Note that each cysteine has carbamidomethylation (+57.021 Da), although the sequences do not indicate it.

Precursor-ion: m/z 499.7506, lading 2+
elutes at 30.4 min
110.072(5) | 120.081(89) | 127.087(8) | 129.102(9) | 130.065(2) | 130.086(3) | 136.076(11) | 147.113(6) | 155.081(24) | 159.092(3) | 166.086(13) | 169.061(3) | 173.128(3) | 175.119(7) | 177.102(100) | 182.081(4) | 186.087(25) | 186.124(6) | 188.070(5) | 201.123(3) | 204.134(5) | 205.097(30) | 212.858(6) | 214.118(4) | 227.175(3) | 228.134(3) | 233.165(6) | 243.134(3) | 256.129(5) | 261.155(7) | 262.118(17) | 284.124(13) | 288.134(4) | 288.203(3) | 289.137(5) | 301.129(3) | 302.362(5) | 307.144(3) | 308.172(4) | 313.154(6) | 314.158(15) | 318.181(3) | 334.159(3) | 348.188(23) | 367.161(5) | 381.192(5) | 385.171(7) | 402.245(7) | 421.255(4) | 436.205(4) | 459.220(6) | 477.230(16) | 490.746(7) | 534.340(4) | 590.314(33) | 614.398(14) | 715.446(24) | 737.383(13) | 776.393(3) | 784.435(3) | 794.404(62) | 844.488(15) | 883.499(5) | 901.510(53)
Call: GFGFLESGGK, probability 99%
Mods: none
Chemical formula: C46H67N11O14
Matched intensity: 55%
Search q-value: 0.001
Source protein: Cold-shock protein (cspC_3, A0A0C9NRS6)
Order not fixed by the main ion series: G1-F2
Fragment matches: imm(F) 120.081, y1-H2O 129.102, y1-NH3 130.086, y1 147.113, a2 177.102, y2-H2O 186.124, y2 204.134, b2 205.097, int(LE) 243.134, y3 261.155, b3 262.118, int(GFL) 318.181, y4 348.188, y5-H2O 459.220, y5 477.230, precursor-H2O^2 490.746, y6 590.314, y7 737.383, y8-H2O 776.393, y8 794.404

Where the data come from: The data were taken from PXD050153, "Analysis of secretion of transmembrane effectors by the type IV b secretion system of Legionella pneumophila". Origin (species): Legionella pneumophila. Digestion protease: trypsin. MS instrument: Q Exactive | fragmentation: HCD.